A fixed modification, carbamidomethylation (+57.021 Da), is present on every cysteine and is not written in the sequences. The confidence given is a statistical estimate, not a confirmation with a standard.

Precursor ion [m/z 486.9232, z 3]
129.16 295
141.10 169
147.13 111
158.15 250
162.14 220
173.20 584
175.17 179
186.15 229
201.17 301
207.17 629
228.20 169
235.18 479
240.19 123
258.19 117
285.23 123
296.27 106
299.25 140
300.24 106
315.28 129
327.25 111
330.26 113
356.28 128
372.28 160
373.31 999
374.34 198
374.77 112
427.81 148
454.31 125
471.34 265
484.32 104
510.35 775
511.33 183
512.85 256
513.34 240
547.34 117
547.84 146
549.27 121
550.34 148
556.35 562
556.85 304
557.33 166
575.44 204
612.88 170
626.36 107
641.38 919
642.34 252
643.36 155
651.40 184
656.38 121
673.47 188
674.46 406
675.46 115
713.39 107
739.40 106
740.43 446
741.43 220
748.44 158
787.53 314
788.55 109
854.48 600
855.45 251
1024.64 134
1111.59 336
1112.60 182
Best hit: FSISGLNVMHPTR (confidence 0.99)
Mods: none; Precursor error: +2.0 ppm; Intensity explained: 56%; Cleavages seen: 11 of 12; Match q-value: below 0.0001; Source protein: Phosphoglycerate mutase (Nmar_0181, A9A1V6); Residues: 190-202; Taxon: Nitrosopumilus maritimus
Explained peaks:
- 158.15: y1-NH3
- 175.17: y1
- 207.17: a2
- 235.18: b2
- 258.19: y2-H2O
- 330.26: b3-H2O
- 356.28: y3-NH3
- 373.31: y3
- 374.34: y3 M+1
- 427.81: y7(2+)
- 484.32: y8(2+)
- 510.35: y4
- 511.33: y4 M+1
- 512.85: y9(2+)
- 556.35: y10(2+)
- 612.88: y11(2+)
- 641.38: y5
- 642.34: y5 M+1
- 656.38: y12(2+)
- 740.43: y6
- 741.43: y6 M+1
- 854.48: y7
- 855.45: y7 M+1
- 1024.64: y9
- 1111.59: y10
- 1112.60: y10 M+1

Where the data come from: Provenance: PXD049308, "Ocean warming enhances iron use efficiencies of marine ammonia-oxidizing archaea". The sample was taken from Nitrosopumilus maritimus SCM1. Sample conditions: strain: SCM1; material: whole cells; medium: trace metal clean medium with 1 mM ammonia. Enzyme: trypsin. Acquisition instrument: Orbitrap Fusion. Fragment masses are of low resolution, good to about 0.5 m/z.